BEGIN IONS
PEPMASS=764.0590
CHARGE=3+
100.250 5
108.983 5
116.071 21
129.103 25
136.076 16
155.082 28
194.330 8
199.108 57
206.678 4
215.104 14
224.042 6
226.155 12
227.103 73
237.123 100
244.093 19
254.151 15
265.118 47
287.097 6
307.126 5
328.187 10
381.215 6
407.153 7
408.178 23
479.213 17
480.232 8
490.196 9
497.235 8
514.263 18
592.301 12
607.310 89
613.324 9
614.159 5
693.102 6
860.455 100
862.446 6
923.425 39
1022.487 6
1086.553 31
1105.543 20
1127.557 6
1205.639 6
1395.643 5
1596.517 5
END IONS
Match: TYE[Methyl]AIVKGDNVPEPGVPESFK
Certainty: possible
Fragment matches:
- y1-H2O, 129.103
- immonium Y, 136.076
- int. PG, 155.082
- int. PE-CO, 199.108
- int. E[Methyl]A, 215.104
- int. PE, 227.103
- a2, 237.123
- int. PGV, 254.151
- b2, 265.118
- int. E[Methyl]AI, 328.187
- y3, 381.215
- b3, 408.178
- b4, 479.213
- b5, 592.301
- y5, 607.310
- y8, 860.455
- y10, 1086.553
- b10, 1105.543

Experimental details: Species sampled: Bacillus subtilis subsp. subtilis str. 168. The sample: strain: 168. Digestion enzyme: trypsin. Data acquired on Q Exactive.